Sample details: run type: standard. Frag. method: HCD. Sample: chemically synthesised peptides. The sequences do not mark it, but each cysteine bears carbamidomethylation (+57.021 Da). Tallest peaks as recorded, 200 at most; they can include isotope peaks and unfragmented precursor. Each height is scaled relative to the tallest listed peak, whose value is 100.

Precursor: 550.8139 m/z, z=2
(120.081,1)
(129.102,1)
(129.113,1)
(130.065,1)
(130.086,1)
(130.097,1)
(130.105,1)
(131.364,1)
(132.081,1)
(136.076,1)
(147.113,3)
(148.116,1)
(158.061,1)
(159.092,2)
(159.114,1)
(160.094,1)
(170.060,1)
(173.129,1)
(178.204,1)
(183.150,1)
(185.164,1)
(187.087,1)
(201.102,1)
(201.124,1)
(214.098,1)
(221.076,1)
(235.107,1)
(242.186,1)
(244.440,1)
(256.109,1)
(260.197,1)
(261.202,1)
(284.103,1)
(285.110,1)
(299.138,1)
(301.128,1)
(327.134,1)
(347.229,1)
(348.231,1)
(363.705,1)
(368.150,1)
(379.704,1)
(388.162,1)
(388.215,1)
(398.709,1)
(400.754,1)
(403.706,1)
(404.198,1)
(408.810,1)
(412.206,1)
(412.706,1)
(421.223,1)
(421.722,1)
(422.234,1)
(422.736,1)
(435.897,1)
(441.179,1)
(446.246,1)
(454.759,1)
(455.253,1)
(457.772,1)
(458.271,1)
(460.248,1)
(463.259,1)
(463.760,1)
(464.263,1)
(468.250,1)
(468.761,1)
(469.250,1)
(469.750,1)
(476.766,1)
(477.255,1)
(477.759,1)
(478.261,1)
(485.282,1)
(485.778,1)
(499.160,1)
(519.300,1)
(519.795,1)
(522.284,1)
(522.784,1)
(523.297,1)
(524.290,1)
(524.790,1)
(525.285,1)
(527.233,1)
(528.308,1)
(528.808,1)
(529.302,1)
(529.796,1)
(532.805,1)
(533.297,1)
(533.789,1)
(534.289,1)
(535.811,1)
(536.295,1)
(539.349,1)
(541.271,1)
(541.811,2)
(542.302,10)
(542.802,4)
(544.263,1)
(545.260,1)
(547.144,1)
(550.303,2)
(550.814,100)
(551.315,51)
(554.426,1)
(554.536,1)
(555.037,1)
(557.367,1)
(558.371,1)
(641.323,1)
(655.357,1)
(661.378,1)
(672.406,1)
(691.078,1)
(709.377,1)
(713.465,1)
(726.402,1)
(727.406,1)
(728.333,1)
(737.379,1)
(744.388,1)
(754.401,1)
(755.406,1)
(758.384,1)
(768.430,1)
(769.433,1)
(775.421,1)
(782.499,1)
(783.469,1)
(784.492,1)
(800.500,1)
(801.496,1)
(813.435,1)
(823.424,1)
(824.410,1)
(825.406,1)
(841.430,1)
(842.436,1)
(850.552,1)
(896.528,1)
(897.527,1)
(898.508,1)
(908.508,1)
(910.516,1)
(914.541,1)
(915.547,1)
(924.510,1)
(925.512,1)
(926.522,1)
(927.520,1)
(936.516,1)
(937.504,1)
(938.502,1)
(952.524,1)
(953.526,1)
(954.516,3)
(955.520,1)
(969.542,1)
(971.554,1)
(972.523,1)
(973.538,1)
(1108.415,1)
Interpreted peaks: y1-H2O 129.102; imm. R 129.113; y1-NH3 130.086; y1 147.113; y1 isotope 148.116; imm. W 159.092; imm. W isotope 160.094; int. LS-CO 173.129; int. LS 201.124; y2-H2O 242.186; y2 260.197; y2 isotope 261.202; b2-NH3 284.103; b2 301.128; y3 347.229; y3 isotope 348.231; b3 388.162; y7^2 400.754; b7-NH3^2 412.706; b7^2 421.223; b7^2 isotope 421.722; y8^2 457.772; y8^2 isotope 458.271; b8-H2O^2 468.761; b8-NH3^2 469.250; b8-NH3^2 isotope 469.750; b8^2 477.759; b8^2 isotope 478.261; b4-NH3 527.233; y5-H2O 539.349; p-H2O^2 541.811; p-NH3^2 542.302; p-NH3^2 isotope 542.802; b4 544.263; p^2 550.814; p^2 isotope 551.315; y5 557.367; y5 isotope 558.371; b5 641.323; y6 713.465; a6 726.402; a6 isotope 727.406; b6-NH3 737.379; b6 754.401; b6 isotope 755.406; y7-H2O 782.499; y7-NH3 783.469; y7 800.500; a7 813.435; b7-H2O 823.424; b7-NH3 824.410; b7-NH3 isotope 825.406; b7 841.430; b7 isotope 842.436; y8-H2O 896.528; y8-NH3 897.527; y8 914.541; y8 isotope 915.547; a8 926.522; a8 isotope 927.520; b8-H2O 936.516; b8 954.516; b8 isotope 955.520
Sequences that fit:
1. WNSRPLSLK, high, 99%
Modifications: none | Precursor error: -0.5 ppm | Matched intensity: 92% | Bond coverage: 8 of 8 | Order not shown by the fragments: none